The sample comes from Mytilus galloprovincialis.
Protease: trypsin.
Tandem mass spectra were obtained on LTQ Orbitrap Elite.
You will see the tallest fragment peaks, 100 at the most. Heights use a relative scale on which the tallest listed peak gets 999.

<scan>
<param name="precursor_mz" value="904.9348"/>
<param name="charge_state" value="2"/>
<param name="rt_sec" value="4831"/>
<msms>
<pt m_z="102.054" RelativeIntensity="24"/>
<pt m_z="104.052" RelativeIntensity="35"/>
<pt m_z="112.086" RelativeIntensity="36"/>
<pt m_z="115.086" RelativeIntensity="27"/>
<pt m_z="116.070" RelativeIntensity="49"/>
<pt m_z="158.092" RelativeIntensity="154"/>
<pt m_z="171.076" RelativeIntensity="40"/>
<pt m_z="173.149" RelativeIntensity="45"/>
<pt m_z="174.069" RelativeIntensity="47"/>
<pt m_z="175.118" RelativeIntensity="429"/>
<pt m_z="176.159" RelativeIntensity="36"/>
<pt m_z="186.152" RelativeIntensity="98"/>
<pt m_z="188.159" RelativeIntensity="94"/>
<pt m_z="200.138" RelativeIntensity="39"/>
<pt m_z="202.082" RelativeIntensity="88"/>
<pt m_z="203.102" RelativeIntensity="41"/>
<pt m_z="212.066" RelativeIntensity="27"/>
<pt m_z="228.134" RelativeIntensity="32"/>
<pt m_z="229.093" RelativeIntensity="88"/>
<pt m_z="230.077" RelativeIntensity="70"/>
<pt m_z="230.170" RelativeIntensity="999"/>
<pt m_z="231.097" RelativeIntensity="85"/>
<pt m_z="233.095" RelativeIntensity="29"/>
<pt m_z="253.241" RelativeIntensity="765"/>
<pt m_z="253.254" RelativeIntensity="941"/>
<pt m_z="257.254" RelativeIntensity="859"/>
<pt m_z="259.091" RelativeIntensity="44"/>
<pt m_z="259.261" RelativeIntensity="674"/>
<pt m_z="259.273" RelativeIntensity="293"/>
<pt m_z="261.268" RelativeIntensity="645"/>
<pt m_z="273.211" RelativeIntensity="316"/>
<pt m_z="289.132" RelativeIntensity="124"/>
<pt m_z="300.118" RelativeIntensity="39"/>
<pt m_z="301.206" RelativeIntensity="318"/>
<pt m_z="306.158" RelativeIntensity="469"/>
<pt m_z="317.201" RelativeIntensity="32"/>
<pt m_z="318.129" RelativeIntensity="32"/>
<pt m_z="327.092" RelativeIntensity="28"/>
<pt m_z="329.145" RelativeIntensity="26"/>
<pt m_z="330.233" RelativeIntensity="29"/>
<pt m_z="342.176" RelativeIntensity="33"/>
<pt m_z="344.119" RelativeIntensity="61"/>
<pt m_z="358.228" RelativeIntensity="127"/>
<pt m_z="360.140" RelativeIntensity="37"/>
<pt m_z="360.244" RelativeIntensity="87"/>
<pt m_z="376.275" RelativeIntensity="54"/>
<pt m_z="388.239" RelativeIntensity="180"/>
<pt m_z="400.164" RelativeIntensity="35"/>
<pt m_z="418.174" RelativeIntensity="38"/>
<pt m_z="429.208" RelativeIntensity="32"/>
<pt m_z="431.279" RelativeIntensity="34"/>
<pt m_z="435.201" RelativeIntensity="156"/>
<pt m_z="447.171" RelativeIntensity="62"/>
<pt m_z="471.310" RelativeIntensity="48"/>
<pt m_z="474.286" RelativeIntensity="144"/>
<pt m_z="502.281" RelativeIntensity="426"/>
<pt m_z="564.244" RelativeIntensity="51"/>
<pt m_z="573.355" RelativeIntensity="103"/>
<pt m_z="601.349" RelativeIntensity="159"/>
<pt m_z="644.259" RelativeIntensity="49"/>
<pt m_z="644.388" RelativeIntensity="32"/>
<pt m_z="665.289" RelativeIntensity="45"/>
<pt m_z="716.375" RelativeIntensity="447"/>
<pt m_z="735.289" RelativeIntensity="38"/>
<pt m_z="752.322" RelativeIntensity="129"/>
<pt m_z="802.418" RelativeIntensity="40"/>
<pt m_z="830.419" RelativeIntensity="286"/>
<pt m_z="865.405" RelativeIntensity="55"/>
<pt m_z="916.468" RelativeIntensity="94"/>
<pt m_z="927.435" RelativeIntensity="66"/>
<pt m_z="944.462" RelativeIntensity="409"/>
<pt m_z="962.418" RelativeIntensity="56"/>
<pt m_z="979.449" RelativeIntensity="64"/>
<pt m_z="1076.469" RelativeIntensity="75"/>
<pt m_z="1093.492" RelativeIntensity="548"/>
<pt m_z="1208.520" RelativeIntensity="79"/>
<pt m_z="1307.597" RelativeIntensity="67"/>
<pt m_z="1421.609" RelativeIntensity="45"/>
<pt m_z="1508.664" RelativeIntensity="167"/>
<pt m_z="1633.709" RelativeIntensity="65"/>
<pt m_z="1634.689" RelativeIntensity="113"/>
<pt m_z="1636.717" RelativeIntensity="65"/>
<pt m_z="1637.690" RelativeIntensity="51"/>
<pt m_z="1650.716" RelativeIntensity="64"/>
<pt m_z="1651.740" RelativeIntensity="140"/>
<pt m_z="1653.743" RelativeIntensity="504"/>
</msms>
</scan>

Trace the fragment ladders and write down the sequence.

The uncharged mass of the precursor at m/z 904.9348 (2+) is 1807.855 Da.

From a start of water plus a proton (19.018), the y ions read from the C-terminal end:
y1 175.118: +156.100 = R
y2 306.158: +131.040 = M
y3 435.201: +129.043 = E
y4 564.244: +129.043 = E
y5 665.289: +101.045 = T
y6 752.322: +87.033 = S
y7 865.405: +113.083 = L/I
y8 979.449: +114.044 = N
y9 1093.492: +114.043 = N
y10 1208.520: +115.028 = D
y11 1307.597: +99.077 = V
y13 1508.664: +201.067 = tentatively N + S, order unknown
The gap from the last y ion to the whole peptide (MH+) is 300.20, which corresponds to A with the terminal +229.16

The b series is read from the N-terminus and starts from a proton (1.007):
b1 301.206: +300.199 = A with the terminal +229.16
b2 388.239: +87.033 = S
b3 502.281: +114.042 = N
b4 601.349: +99.068 = V
b5 716.375: +115.026 = D
b6 830.419: +114.044 = N
b7 944.462: +114.043 = N

[TMT6plex]-ASNVDNNISTEEMR is the matched peptide, and its calculated mass is 1807.857 Da. The mass differences alone cannot distinguish L from I.

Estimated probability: 0.99
Peak annotations:
102.054 → immonium E
104.052 → immonium M
112.086 → immonium R-NH3
158.092 → y1-NH3
175.118 → y1
200.138 → internal-NI-CO
202.082 → internal-SN
203.102 → internal-TE-CO
228.134 → internal-NI
229.093 → internal-NN
230.077 → internal-DN
230.170 → cleaved tag
231.097 → internal-TE
259.091 → internal-EE
273.211 → a1
289.132 → y2-NH3
300.118 → internal-STE-H2O
301.206 → b1
306.158 → y2
318.129 → internal-STE
329.145 → internal-NVD
342.176 → internal-NNI
344.119 → internal-DNN
360.140 → internal-TEE
360.244 → a2
388.239 → b2
418.174 → y3-NH3
429.208 → internal-NNIS
435.201 → y3
447.171 → internal-STEE
474.286 → a3
502.281 → b3
564.244 → y4
573.355 → a4
601.349 → b4
665.289 → y5
716.375 → b5
735.289 → y6-NH3
752.322 → y6
802.418 → a6
830.419 → b6
865.405 → y7
916.468 → a7
927.435 → b7-NH3
944.462 → b7
962.418 → y8-NH3
979.449 → y8
1076.469 → y9-NH3
1093.492 → y9
1208.520 → y10
1307.597 → y11
1508.664 → y13